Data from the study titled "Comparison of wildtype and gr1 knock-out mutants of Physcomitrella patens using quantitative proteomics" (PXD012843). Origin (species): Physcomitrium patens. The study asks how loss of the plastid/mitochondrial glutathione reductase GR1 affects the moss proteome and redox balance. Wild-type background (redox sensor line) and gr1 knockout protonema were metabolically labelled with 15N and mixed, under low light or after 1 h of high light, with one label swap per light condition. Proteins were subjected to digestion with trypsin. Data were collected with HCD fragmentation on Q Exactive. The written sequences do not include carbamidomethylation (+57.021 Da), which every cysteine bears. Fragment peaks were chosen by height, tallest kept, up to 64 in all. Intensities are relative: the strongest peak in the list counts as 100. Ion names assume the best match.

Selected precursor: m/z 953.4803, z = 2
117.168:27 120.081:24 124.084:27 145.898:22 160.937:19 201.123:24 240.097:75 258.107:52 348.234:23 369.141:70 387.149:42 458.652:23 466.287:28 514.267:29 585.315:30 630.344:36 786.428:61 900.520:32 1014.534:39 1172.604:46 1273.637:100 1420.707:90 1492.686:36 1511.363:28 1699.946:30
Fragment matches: imm. F (120.081), b2-H2O (240.097), b2 (258.107), b3-H2O (369.141), b3 (387.149), y6 (630.344), y8 (786.428), y10 (1014.534), y12 (1172.604), y13 (1273.637), y14 (1420.707)
Candidate sequences:
1. EQEVFTSADLGVRPGGPF | 0.90
Molecular formula: C85H128N22O28
Precursor error: +10.1 ppm
Bonds covered: 8 of 17
Precursor neutral mass: 1904.946 Da
Cleavage: one end was not made by the enzyme
Order not shown by the fragments: E1-Q2, S7-A8, D9-L10, G11-V12, R13-F18